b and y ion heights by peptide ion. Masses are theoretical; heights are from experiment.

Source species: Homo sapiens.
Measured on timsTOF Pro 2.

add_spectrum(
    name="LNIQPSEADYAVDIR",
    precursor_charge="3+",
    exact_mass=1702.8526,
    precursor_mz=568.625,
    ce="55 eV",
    peaks={175.12: (320, "y1"), 228.13: (281, "b2"), 288.20: (999, "y2"), 341.22: (275, "b3"), 469.28: (225, "b4"), 502.30: (314, "y4"), 573.34: (365, "y5"), 736.40: (320, "y6"), 851.43: (236, "y7"), 922.46: (191, "y8"), 1051.51: (292, "y9"), 1138.54: (236, "y10"), 1235.59: (292, "y11"), 1301.64: (298, "b12")}
)

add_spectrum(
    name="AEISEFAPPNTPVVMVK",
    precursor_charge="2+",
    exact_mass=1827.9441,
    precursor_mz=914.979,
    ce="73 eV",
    peaks={201.09: (999, "b2"), 377.22: (475, "y3"), 401.20: (500, "b4"), 672.41: (524, "y6"), 748.35: (451, "b7"), 773.46: (792, "y7"), 984.55: (560, "y9"), 1081.61: (804, "y10"), 1152.64: (292, "y11"), 1299.71: (268, "y12")}
)

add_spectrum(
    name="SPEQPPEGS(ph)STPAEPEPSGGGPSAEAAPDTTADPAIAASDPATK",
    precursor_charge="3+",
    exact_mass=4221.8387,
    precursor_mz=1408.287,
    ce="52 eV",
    peaks={147.11: (669, "y1"), 314.13: (479, "b3"), 416.25: (743, "y4"), 442.19: (570, "b4"), 531.28: (380, "y5"), 539.25: (446, "b5"), 618.31: (578, "y6"), 689.35: (438, "y7"), 760.38: (636, "y8"), 765.34: (512, "b7"), 821.40: (182, "y17++"), 822.36: (438, "b8"), 856.92: (487, "y18++"), 873.47: (652, "y9"), 944.50: (371, "y10"), 1041.56: (570, "y11"), 1113.03: (421, "y24++"), 1156.58: (339, "y12"), 1170.05: (347, "y26++"), 1177.44: (380, "b11"), 1227.62: (239, "y13"), 1262.10: (347, "y28++"), 1274.49: (380, "b12"), 1326.62: (421, "y29++"), 1328.67: (198, "y14"), 1345.53: (157, "b13"), 1375.14: (636, "y30++"), 1429.72: (462, "y15"), 1439.66: (289, "y31++"), 1474.57: (405, "b14"), 1544.74: (173, "y16"), 1571.63: (206, "b15"), 1641.80: (999, "y17"), 1700.67: (528, "b16"), 1712.83: (751, "y18"), 1783.87: (322, "y19"), 1884.75: (446, "b18"), 1912.91: (149, "y20"), 1941.78: (371, "b19"), 1983.95: (297, "y21")}
)

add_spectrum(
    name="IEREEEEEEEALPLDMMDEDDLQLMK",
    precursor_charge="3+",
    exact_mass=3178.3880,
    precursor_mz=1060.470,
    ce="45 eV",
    peaks={147.11: (999, "y1"), 243.13: (375, "b2"), 278.15: (59, "y2"), 391.24: (789, "y3"), 399.24: (315, "b3"), 458.21: (302, "b7++"), 519.30: (361, "y4"), 522.73: (855, "b8++"), 528.28: (237, "b4"), 587.25: (940, "b9++"), 632.38: (145, "y5"), 651.77: (375, "b10++"), 657.32: (375, "b5"), 747.41: (145, "y6"), 786.36: (302, "b6"), 847.38: (342, "y14++"), 862.43: (270, "y7"), 906.41: (315, "b15++"), 915.41: (927, "b7"), 991.48: (302, "y8"), 1044.45: (638, "b8"), 1106.50: (427, "y9"), 1173.49: (664, "b9"), 1237.54: (250, "y10"), 1274.51: (361, "b21++"), 1302.53: (447, "b10"), 1368.58: (394, "y11"), 1373.57: (526, "b11"), 1483.61: (151, "y12"), 1486.65: (342, "b12"), 1583.71: (151, "b13"), 1596.70: (210, "y13"), 1693.75: (217, "y14"), 1696.79: (118, "b14"), 1811.82: (342, "b15"), 1942.86: (368, "b16")}
)

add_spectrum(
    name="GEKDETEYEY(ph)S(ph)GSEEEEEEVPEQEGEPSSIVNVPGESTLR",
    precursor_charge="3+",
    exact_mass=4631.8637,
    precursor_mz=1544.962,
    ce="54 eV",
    peaks={315.17: (422, "b3"), 476.28: (697, "y4"), 541.22: (559, "b9++"), 559.24: (917, "b5"), 605.33: (504, "y5"), 660.28: (403, "b6"), 662.35: (532, "y6"), 728.39: (348, "y14++"), 759.40: (999, "y7"), 789.33: (92, "b7"), 858.47: (724, "y8"), 952.39: (284, "b8"), 972.51: (495, "y9"), 1063.02: (522, "y20++"), 1071.58: (358, "y10"), 1081.43: (82, "b9"), 1184.66: (550, "y11"), 1271.70: (293, "y12"), 1358.73: (211, "y13"), 1455.78: (486, "y14"), 1584.82: (412, "y15"), 1641.84: (238, "y16"), 1770.89: (550, "y17"), 1922.78: (605, "y33++")}
)

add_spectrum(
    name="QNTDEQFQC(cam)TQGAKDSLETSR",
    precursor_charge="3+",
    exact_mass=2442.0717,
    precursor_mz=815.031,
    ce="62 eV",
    peaks={243.11: (999, "b2"), 262.15: (909, "y2"), 503.76: (977, "y9++"), 532.27: (438, "y10++"), 596.30: (348, "y11++"), 807.38: (707, "y7"), 818.85: (618, "b14++"), 1006.52: (427, "y9"), 1063.54: (101, "y10"), 1091.47: (595, "b19++"), 1191.60: (236, "y11"), 1252.49: (270, "b10"), 1437.57: (404, "b12")}
)

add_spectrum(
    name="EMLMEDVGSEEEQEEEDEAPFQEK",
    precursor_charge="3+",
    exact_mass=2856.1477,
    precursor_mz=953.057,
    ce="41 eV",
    peaks={147.11: (999, "y1"), 261.09: (613, "b2"), 276.14: (209, "y4++"), 276.16: (632, "y2"), 374.17: (360, "b3"), 404.21: (576, "y3"), 505.21: (152, "b4"), 551.28: (449, "y4"), 648.34: (600, "y5"), 719.37: (386, "y6"), 749.28: (297, "b6"), 848.35: (322, "b7"), 848.41: (158, "y7"), 905.37: (335, "b8"), 963.44: (373, "y8"), 992.41: (240, "b9"), 1092.48: (392, "y9"), 1112.46: (234, "y19++"), 1221.53: (310, "y10"), 1250.49: (120, "b11"), 1350.57: (322, "y11"), 1379.53: (221, "b12"), 1478.63: (285, "y12")}
)

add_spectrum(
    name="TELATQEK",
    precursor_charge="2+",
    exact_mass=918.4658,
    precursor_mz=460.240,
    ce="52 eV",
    peaks={231.10: (339, "b2"), 276.16: (678, "y2"), 404.21: (556, "y3"), 505.26: (999, "y4"), 576.30: (339, "y5"), 689.38: (417, "y6"), 818.43: (269, "y7")}
)